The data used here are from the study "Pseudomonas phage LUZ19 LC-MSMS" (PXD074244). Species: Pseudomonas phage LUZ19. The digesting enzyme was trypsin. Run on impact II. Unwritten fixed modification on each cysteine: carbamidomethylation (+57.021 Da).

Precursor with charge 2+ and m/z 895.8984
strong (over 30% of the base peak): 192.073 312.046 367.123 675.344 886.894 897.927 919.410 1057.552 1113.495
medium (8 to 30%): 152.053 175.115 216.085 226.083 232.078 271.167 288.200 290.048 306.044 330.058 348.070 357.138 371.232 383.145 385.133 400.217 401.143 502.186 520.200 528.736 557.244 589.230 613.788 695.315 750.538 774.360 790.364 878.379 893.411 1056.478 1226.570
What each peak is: y1 at 175.115, y2 at 288.200, y6 at 675.344, y7 at 790.364, y8 at 919.410, y9 at 1056.478, y9^2 at 528.736, y10 at 1113.495, y10^2 at 557.244, y11 at 1226.570, y11^2 at 613.788, y12^2 at 695.315, y14^2 at 774.360, y3-NH3 at 400.217, b2-H2O at 226.083, b4-NH3 at 385.133, parent-H2O^2 at 886.894
ID: QDGTYLGHEDGSNEIR (prob. 99%)
Modifications: none | Theoretical neutral mass: 1789.7867 Da | Precursor error: -2.5 ppm | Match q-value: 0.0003 | From protein: Tail fibre protein (gp41, A9J7D2) | Precursor neutral mass: 1789.782 Da